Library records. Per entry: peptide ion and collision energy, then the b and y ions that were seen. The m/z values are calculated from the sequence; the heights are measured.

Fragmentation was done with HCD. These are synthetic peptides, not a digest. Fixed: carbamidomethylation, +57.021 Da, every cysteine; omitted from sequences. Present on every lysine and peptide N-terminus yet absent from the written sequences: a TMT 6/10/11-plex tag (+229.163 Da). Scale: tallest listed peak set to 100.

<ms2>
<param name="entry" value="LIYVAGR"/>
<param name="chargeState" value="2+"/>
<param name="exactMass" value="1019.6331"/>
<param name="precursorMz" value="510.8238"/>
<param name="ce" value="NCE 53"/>
<MZ>175.119 232.140 303.178 343.254 402.246 456.338 565.309 619.402 678.393 718.470</MZ>
<int>55 11 11 100 11 86 10 30 5 3</int>
<annotation>"y1" "y2" "y3" "b1" "y4" "b2" "y5" "b3" "y6" "b4"</annotation>
</ms2>

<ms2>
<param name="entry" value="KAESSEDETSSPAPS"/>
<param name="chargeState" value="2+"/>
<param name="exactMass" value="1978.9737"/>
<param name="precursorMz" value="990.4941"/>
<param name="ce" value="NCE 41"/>
<MZ>203.103 274.140 371.193 458.225 587.428 603.324 658.465 667.846 718.369 761.885 874.540 961.572 1090.615 1205.641 1334.684</MZ>
<int>100 5 3 1 16 55 5 23 9 3 4 2 3 11 4</int>
<annotation>"y2" "y3" "y4" "y5" "b1" "b7++" "b2" "b8++" "b9++" "b10++" "b4" "b5" "b6" "b7" "b8"</annotation>
</ms2>

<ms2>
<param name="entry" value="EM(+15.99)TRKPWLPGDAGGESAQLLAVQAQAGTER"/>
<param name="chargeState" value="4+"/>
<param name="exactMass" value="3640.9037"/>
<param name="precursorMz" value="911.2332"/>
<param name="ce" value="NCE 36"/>
<MZ>175.119 304.162 359.213 405.209 462.231 533.268 595.996 661.326 700.703 729.714 732.363 753.393 758.939 763.397 796.079 833.774 860.422 871.468 893.490 929.008 957.519 959.490 960.512 986.030 994.535 1030.528 1050.551 1094.067 1129.586 1143.612 1193.615 1250.157 1256.696 1306.699 1384.754</MZ>
<int>14 3 3 3 14 18 17 22 13 28 50 27 8 3 100 28 60 10 24 3 4 56 19 4 3 78 12 12 26 45 38 10 17 4 5</int>
<annotation>"y1" "y2" "b1" "y3" "y4" "y5" "b11+++" "y6" "b15+++" "b16+++" "y7" "b17+++" "b8++" "b4" "b18+++" "b19+++" "y8" "b20+++" "b11++" "b12++" "b13++" "y9" "y26+++" "b14++" "b24+++" "y10" "b15++" "b16++" "b17++" "y11" "b18++" "b19++" "y12" "b20++" "y13"</annotation>
</ms2>

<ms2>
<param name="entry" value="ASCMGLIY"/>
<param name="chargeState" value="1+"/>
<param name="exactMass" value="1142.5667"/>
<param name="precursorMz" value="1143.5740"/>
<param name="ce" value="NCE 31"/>
<MZ>301.207 388.239 548.270 679.310 736.332 849.416 962.500</MZ>
<int>14 11 27 23 65 100 53</int>
<annotation>"b1" "b2" "b3" "b4" "b5" "b6" "b7"</annotation>
</ms2>

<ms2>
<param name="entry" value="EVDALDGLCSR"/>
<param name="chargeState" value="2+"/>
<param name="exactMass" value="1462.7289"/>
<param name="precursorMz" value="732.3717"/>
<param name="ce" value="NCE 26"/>
<MZ>175.119 262.151 359.213 458.281 573.308 592.287 644.345 707.314 757.429 820.398 872.456 891.435 929.478 1006.462 1042.562 1105.531 1202.592 1289.625</MZ>
<int>8 3 20 12 52 100 9 5 8 4 83 50 10 13 12 16 4 4</int>
<annotation>"y1" "y2" "b1" "b2" "b3" "y5" "b4" "y6" "b5" "y7" "b6" "y8" "b7" "y9" "b8" "y10" "b9" "b10"</annotation>
</ms2>